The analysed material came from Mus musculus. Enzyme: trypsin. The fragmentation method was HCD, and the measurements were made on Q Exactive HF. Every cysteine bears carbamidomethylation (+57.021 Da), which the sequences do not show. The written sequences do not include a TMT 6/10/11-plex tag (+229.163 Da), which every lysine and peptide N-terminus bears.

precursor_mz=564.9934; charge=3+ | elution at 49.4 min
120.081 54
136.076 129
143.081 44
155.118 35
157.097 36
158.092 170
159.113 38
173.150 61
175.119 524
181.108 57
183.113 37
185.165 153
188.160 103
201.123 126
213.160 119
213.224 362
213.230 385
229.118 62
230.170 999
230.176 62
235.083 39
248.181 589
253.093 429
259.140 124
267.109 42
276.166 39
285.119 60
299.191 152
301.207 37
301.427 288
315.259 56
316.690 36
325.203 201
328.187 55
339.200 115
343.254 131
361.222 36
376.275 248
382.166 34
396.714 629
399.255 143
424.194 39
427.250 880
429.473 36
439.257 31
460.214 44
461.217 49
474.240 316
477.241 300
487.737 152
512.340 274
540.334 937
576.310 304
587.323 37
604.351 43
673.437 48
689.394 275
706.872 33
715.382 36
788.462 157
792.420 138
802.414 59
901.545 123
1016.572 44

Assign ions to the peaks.
175.119 [y1], 276.166 [y2], 477.241 [y5], 576.310 [y6], 689.394 [y7], 788.462 [y8], 901.545 [y9], 1016.572 [y10], 299.191 [b1], 427.250 [b2], 540.334 [b3], 339.200 [b4 2+], 792.420 [b5], 396.714 [b5 2+], 158.092 [y1-NH3], 259.140 [y2-NH3], 460.214 [y5-NH3], 399.255 [a2], 512.340 [a3], 157.097 [VG internal], 185.165 [IV-CO internal], 201.123 [DI-CO internal], 213.160 [IV internal], 229.118 [DI internal], 253.093 [HD internal], 328.187 [DIV internal], 230.170 [whole tag]

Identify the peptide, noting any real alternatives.
  S[-18.0106]QIHDIVLVGGSTR 90%

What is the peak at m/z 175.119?
m/z 175.119: y1, the last residue (R), charge 1+.

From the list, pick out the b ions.
b1, b2, b3, b4 and b5.